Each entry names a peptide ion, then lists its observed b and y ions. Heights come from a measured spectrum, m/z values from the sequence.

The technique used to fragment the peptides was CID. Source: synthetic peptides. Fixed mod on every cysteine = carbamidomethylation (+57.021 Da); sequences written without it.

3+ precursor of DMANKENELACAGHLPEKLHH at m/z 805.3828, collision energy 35
247.075 2 b2+
293.136 2 y2+
318.112 2 b3+
406.220 1 y3+
432.155 2 b4+
505.780 2 y8++
534.315 7 y4+
560.250 1 b5+
569.809 2 y10++
638.768 1 b11++
649.825 5 y11++
663.357 3 y5+
674.287 4 b12++
685.343 6 y12++
689.292 6 b6+
702.798 2 b13++
741.885 5 y13++
760.410 86 y6+
771.327 28 b14++
827.869 24 b15++
863.428 15 y15++
873.494 13 y7+
927.949 27 y16++
932.378 6 b8+
940.917 4 b17++
991.997 14 y17++
1004.964 5 b18++
1010.553 5 y8+
1045.462 4 b9+
1049.018 13 y18++
1061.506 12 b19++
1067.574 6 y9+
1084.537 11 y19++
1116.499 7 b10+
1130.036 100 b20++
1138.612 7 y10+
1276.530 2 b11+
1298.642 1 y11+
1347.567 2 b12+
1369.679 1 y12+
1404.588 5 b13+
1654.731 2 b15+

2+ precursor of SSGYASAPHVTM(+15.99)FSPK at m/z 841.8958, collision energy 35
244.166 1 y2+
331.198 2 y3+
395.156 1 b4+
466.193 4 b5+
481.742 2 y8++
530.268 5 y9++
553.225 2 b6+
609.303 6 y11++
624.262 7 b7+
625.301 2 y5+
644.821 5 y12++
726.349 14 y6+
754.864 11 y14++
768.843 2 b15++
798.380 3 y15++
825.417 6 y7+
858.374 2 b9+
957.442 11 b10+
962.476 4 y8+
1058.490 2 b11+
1059.529 100 y9+
1130.566 16 y10+
1205.526 1 b12+
1217.598 18 y11+
1288.635 9 y12+
1352.594 4 b13+
1439.626 8 b14+

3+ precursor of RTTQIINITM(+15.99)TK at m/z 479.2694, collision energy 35
147.113 1 y1+
244.135 3 b4++
248.160 4 y2+
248.625 1 y4++
300.677 24 b5++
305.167 4 y5++
357.219 76 b6++
359.204 2 b3+
362.189 17 y6++
395.196 10 y3+
414.240 31 b7++
418.731 19 y7++
470.782 50 b8++
487.262 25 b4+
496.244 61 y4+
521.306 9 b9++
539.302 1 y9++
589.826 3 y10++
594.824 4 b10++
600.346 96 b5+
609.328 22 y5+
640.350 1 y11++
645.348 8 b11++
713.430 17 b6+
723.371 100 y6+
827.473 11 b7+
836.455 7 y7+

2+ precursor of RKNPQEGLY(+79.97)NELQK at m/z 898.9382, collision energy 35
275.171 2 y2+
285.203 10 b2+
388.255 17 y3+
399.246 29 b3+
405.714 1 b7++
462.257 6 b8++
494.231 4 y7++
496.299 8 b4+
517.298 4 y4+
522.742 11 y8++
583.771 8 b9++
587.263 2 y9++
624.358 16 b5+
631.341 8 y5+
640.793 9 b10++
651.292 2 y10++
699.819 3 y11++
705.314 9 b11++
753.400 71 b6+
756.840 8 y12++
761.856 22 b12++
810.422 24 b7+
820.888 10 y13++
825.885 100 b13++
874.371 16 y6+
923.506 28 b8+
987.455 5 y7+
1044.476 44 y8+
1166.535 16 b9+
1173.519 3 y9+
1280.578 10 b10+
1301.577 4 y10+
1398.630 34 y11+
1409.621 22 b11+
1512.673 17 y12+
1522.705 38 b12+
1650.764 2 b13+

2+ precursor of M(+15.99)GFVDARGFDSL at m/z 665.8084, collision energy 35
205.064 4 b2+
219.134 4 y2+
334.161 6 y3+
352.133 30 b3+
383.198 2 y7++
397.187 2 b7++
451.201 11 b4+
481.229 3 y4+
490.246 4 y9++
499.232 5 b9++
538.251 7 y5+
556.745 19 b10++
563.780 5 y10++
566.228 15 b5+
592.291 18 y11++
600.261 100 b11++
637.265 21 b6+
694.352 7 y6+
765.389 21 y7+
793.366 9 b7+
850.388 3 b8+
880.416 44 y8+
979.484 56 y9+
997.456 15 b9+
1112.483 15 b10+
1126.553 7 y10+
1183.574 2 y11+
1199.515 3 b11+

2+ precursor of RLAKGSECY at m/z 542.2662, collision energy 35
182.081 5 y1+
270.192 8 b2+
307.193 4 b6++
341.230 37 b3+
342.112 65 y2+
371.714 9 b7++
372.155 1 y6++
451.729 49 b8++
464.216 1 y8++
469.325 50 b4+
471.154 3 y3+
526.346 16 b5+
558.186 1 y4+
613.378 16 b6+
615.208 6 y5+
742.421 100 b7+
743.303 41 y6+
814.340 5 y7+
902.451 3 b8+
927.424 5 y8+

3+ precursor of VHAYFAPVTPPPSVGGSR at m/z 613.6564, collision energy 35
237.135 2 b2+
330.177 2 y7++
378.704 6 y8++
393.700 6 b7++
427.230 100 y9++
443.235 6 b8++
471.235 3 b4+
477.754 20 y10++
493.758 29 b9++
542.285 5 b10++
562.294 1 y6+
575.814 8 y12++
590.811 2 b11++
659.347 3 y7+
689.341 9 b6+
756.400 10 y8+
766.399 1 y15++
789.409 2 b16++
853.453 23 y9+
885.462 10 b8+
954.500 4 y10+
986.509 30 b9+

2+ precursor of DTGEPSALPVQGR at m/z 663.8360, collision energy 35
217.082 3 b2+
274.103 2 b3+
360.199 3 y3+
403.146 27 b4+
462.767 32 y9++
527.288 1 y10++
556.320 56 y5+
587.231 2 b6+
606.323 2 y12++
669.404 7 y6+
740.441 4 y7+
771.352 35 b8+
827.473 3 y8+
924.526 100 y9+
967.473 2 b10+
1095.532 2 b11+

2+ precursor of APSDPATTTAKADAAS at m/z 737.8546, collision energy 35
256.129 3 b3+
367.688 1 y8++
371.156 48 b4+
434.188 2 y5+
468.209 9 b5+
504.254 3 y11++
521.264 4 b11++
539.246 12 b6+
552.780 7 y12++
556.783 2 b12++
562.283 7 y6+
610.294 3 y13++
614.296 38 b13++
633.320 12 y7+
640.294 22 b7+
649.815 16 b14++
653.810 4 y14++
685.333 35 b15++
702.336 25 y15++
741.341 2 b8+
835.416 18 y9+
842.389 14 b9+
913.426 18 b10+
936.463 17 y10+
1007.500 4 y11+
1041.521 9 b11+
1104.553 100 y12+
1112.558 9 b12+
1219.580 7 y13+
1227.585 5 b13+
1298.622 5 b14+
1306.612 9 y14+

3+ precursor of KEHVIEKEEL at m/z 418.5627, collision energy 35
132.102 11 y1+
198.106 2 b3++
247.640 10 b4++
258.145 3 b2+
261.145 1 y2+
304.182 27 b5++
324.166 1 y5++
368.703 28 b6++
380.708 59 y6++
390.187 3 y3+
395.204 46 b3+
430.242 9 y7++
432.751 2 b7++
494.272 30 b4+
497.272 9 b8++
498.772 3 y8++
518.282 15 y4+
561.793 52 b9++
563.293 27 y9++
607.356 2 b5+
647.325 100 y5+
736.399 2 b6+
760.409 28 y6+
859.477 2 y7+

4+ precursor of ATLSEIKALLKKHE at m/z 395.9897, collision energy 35
173.092 4 b2+
360.569 11 y9+++
432.947 8 b12+++
464.279 5 b9++
470.289 100 y12+++
478.633 1 b13+++
483.808 1 y8++
540.350 1 y9++
604.872 2 y10++
648.388 4 y11++
648.916 3 b12++

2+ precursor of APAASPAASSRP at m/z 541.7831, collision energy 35
169.097 6 b2+
240.134 15 b3+
272.172 2 y2+
311.171 16 b4+
343.185 6 y7++
359.204 3 y3+
386.701 3 y8++
398.203 23 b5+
446.236 12 y4+
457.738 48 y10++
484.251 23 b11++
495.256 3 b6+
506.265 34 y11++
517.273 8 y5+
566.293 4 b7+
588.310 3 y6+
637.330 5 b8+
685.363 100 y7+
724.362 2 b9+
772.395 37 y8+
843.432 14 y9+
914.469 15 y10+
967.496 5 b11+

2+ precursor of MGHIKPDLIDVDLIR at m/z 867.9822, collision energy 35
326.128 21 b3+
401.287 8 y3+
439.212 19 b4+
516.314 2 y4+
567.307 8 b5+
615.382 19 y5+
648.880 5 y11++
664.360 2 b6+
724.384 2 b13++
730.409 5 y6+
773.951 20 y13++
779.387 5 b7+
780.926 2 b14++
802.462 3 y14++
843.493 4 y7+
892.471 2 b8+
956.578 12 y8+
1005.555 2 b9+
1071.604 3 y9+
1120.582 11 b10+
1168.657 100 y10+
1296.752 29 y11+
1334.677 6 b12+
1409.836 7 y12+
1560.845 3 b14+